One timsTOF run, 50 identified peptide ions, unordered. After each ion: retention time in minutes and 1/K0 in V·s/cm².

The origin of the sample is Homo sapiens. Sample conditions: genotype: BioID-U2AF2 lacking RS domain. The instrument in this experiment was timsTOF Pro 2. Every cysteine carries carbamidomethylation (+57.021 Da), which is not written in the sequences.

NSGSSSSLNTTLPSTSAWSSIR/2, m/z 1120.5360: 72.4 min, 1/K0 1.230
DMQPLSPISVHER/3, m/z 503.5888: 57.0 min, 1/K0 0.836
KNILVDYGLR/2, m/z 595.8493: 57.1 min, 1/K0 0.955
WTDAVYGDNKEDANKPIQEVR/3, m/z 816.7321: 49.9 min, 1/K0 1.019
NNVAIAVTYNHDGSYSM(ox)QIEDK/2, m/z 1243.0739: 56.6 min, 1/K0 1.333
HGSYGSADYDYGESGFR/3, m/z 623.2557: 47.4 min, 1/K0 0.925
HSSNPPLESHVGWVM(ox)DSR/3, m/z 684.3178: 47.5 min, 1/K0 0.959
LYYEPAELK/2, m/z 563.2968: 56.7 min, 1/K0 0.952
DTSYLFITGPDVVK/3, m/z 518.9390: 83.7 min, 1/K0 0.864
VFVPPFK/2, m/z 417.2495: 61.7 min, 1/K0 0.763
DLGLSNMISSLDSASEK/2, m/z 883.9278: 90.0 min, 1/K0 1.127
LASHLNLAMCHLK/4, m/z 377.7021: 49.8 min, 1/K0 0.752
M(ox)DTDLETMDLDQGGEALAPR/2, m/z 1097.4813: 72.9 min, 1/K0 1.227
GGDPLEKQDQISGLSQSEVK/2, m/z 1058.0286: 55.1 min, 1/K0 1.200
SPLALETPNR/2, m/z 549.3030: 49.4 min, 1/K0 0.894
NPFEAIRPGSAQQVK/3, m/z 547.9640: 50.3 min, 1/K0 0.890
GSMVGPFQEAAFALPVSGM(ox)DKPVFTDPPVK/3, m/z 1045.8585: 92.3 min, 1/K0 1.082
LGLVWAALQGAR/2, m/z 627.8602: 83.0 min, 1/K0 0.952
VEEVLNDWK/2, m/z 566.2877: 57.6 min, 1/K0 0.910
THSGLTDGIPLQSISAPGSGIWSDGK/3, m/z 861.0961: 82.2 min, 1/K0 0.998
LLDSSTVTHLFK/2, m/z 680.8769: 69.8 min, 1/K0 1.065
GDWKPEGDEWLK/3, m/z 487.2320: 58.8 min, 1/K0 0.822
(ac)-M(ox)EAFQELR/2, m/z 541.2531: 65.2 min, 1/K0 0.891
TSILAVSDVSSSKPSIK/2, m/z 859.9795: 58.2 min, 1/K0 1.182
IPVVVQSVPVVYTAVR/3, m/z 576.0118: 82.2 min, 1/K0 0.892
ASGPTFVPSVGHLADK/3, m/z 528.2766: 59.5 min, 1/K0 0.807
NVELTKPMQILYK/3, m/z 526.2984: 66.5 min, 1/K0 0.830
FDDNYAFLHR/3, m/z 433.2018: 57.3 min, 1/K0 0.771
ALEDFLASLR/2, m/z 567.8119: 88.0 min, 1/K0 0.906
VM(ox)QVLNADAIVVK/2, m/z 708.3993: 63.7 min, 1/K0 1.029
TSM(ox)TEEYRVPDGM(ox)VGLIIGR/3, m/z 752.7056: 69.5 min, 1/K0 0.918
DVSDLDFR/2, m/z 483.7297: 57.9 min, 1/K0 0.833
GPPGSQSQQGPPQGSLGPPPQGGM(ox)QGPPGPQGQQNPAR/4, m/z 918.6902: 51.8 min, 1/K0 0.922
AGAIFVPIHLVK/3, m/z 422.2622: 72.5 min, 1/K0 0.806
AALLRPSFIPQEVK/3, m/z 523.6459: 66.7 min, 1/K0 0.856
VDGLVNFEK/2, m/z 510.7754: 57.1 min, 1/K0 0.869
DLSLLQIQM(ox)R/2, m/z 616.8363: 72.5 min, 1/K0 0.920
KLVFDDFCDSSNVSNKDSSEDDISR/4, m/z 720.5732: 60.3 min, 1/K0 0.981
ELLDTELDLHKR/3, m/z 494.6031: 55.0 min, 1/K0 0.807
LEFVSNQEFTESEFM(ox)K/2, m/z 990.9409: 73.7 min, 1/K0 1.162
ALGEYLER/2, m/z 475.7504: 49.6 min, 1/K0 0.858
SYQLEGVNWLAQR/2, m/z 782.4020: 76.2 min, 1/K0 1.049
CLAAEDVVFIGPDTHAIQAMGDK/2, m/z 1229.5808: 81.3 min, 1/K0 1.352
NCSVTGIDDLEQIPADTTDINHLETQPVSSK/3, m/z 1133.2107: 81.1 min, 1/K0 1.119
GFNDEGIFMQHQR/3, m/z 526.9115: 56.1 min, 1/K0 0.852
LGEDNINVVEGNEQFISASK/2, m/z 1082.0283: 71.8 min, 1/K0 1.216
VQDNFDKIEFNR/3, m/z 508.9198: 54.9 min, 1/K0 0.821
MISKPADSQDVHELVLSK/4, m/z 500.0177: 52.3 min, 1/K0 0.883
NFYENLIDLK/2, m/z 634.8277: 80.8 min, 1/K0 0.992
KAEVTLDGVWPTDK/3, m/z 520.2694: 62.2 min, 1/K0 0.806